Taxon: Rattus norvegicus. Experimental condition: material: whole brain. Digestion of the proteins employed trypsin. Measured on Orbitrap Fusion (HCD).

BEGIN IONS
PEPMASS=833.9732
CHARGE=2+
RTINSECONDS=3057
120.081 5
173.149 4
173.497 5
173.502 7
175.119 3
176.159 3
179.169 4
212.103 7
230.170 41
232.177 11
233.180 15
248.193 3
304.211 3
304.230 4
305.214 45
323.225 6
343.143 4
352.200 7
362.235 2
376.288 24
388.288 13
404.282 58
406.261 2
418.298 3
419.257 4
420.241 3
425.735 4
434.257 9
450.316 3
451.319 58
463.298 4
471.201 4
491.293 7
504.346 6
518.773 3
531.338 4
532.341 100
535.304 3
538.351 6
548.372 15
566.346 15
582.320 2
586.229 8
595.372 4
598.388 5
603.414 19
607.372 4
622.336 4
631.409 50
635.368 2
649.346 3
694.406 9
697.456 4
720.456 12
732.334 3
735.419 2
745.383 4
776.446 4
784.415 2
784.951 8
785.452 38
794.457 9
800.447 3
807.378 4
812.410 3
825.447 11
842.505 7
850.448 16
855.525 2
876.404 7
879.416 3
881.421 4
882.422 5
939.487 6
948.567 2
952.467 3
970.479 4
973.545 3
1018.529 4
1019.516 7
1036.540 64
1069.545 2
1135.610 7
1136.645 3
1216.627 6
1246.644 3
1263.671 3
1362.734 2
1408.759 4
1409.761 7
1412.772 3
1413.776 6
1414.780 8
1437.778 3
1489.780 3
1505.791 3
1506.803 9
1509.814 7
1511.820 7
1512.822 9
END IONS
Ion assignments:
ion	m/z
y1	451.319
y2	566.346
y3	694.406
y4	825.447
y5	939.487
y6	1036.540
y6^2	518.773
y7	1135.610
y8	1263.671
b1	404.282
b2	532.341
b3	631.409
b5	842.505
b6	973.545
b8	1216.627
y6-18	1018.529
y6-17	1019.516
y8-17	1246.644
a1	376.288
a2	504.346
a3	603.414
internal-PN	212.103
internal-PNM	343.143
internal-PNMQ	471.201
internal-PNMQD	586.229
whole tag	305.214
Potential peptides:
1. [TMTpro]-VQVPNMQDK[TMTpro] (confident, 99%)
Elemental formula: C60[13C]14H125N15[15N]4O21S
Error: -3.0 ppm
Organism: Rattus norvegicus
Observed mass: 1665.932 Da
Order not fixed by the main ion series: none